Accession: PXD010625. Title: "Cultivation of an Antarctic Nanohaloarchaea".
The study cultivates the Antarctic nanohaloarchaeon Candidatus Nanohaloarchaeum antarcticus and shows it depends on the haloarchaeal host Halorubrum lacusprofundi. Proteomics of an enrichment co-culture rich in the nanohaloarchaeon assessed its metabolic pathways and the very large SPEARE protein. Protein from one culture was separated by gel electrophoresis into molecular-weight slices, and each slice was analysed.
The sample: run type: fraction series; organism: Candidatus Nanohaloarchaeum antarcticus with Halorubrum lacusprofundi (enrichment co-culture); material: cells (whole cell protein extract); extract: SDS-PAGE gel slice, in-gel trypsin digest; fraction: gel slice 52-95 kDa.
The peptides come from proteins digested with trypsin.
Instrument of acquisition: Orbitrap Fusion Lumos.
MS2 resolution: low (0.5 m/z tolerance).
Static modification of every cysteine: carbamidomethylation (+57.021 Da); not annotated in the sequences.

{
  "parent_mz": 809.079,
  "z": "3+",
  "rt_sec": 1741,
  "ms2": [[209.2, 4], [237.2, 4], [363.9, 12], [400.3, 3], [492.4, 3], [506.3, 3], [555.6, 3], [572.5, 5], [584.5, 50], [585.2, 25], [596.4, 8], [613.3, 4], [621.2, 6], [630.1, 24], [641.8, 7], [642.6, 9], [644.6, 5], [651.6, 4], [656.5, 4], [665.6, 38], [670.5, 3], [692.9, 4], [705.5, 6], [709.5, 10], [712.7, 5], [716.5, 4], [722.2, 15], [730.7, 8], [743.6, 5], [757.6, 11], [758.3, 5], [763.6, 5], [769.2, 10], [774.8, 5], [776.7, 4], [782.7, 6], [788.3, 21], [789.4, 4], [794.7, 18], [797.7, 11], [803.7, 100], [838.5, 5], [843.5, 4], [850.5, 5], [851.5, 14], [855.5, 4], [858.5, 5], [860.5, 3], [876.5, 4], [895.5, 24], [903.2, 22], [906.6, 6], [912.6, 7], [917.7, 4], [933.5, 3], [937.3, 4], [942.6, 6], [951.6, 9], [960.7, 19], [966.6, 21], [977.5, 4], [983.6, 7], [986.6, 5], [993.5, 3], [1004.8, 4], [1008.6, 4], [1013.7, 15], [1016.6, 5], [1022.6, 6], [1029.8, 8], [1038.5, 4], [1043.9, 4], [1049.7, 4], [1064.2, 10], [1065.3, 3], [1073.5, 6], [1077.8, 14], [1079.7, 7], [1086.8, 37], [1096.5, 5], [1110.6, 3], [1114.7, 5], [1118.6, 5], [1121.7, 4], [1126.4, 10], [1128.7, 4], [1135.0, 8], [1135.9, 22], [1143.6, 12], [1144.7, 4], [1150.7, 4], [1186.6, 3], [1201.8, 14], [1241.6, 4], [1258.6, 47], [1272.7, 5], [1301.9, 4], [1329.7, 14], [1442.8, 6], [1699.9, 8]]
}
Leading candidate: HVIRDTEYEDALAGEIGRQPR 99%
Calculated monoisotopic mass: 2424.2146 Da
Backbone bonds with an ion: 16 of 20
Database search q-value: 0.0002
Residues the ladder does not order: H1-V2, T6-E7, Y8-E9, G17-R18
Labelled peaks: 400.3 [y_3 +QPR], 613.3 [y_5 +GR], 363.9 [y_6²⁺ +I], 855.5 [y_7 +E], 912.6 [y_8 +G], 983.6 [y_9 +A], 492.4 [y_9²⁺], 584.5 [y_11²⁺ +AL], 641.8 [y_12²⁺ +D], 788.3 [y_14²⁺ +YE], 903.2 [y_16²⁺ +TE], 960.7 [y_17²⁺ +D], 1038.5 [y_18²⁺ +R], 730.7 [y_19³⁺ +I], 237.2 [b_2 +HV], 506.3 [b_4 +IR], 851.5 [b_7 +DTE], 1143.6 [b_9 +YE], 1258.6 [b_10 +D], 630.1 [b_10²⁺], 1329.7 [b_11 +A], 665.6 [b_11²⁺], 1442.8 [b_12 +L], 722.2 [b_12²⁺], 757.6 [b_13²⁺ +A], 1699.9 [b_15 +GE], 850.5 [b_15²⁺], 1013.7 [b_18²⁺ +IGR], 1077.8 [b_19²⁺ +Q], 1126.4 [b_20²⁺ +P], 709.5 [y_6-NH3], 838.5 [y_7-NH3], 895.5 [y_8-NH3], 966.6 [y_9-NH3], 1079.7 [y_10-NH3], 1150.7 [y_11-NH3], 951.6 [y_17-H2O²⁺], 209.2 [a_2], 986.6 [a_8]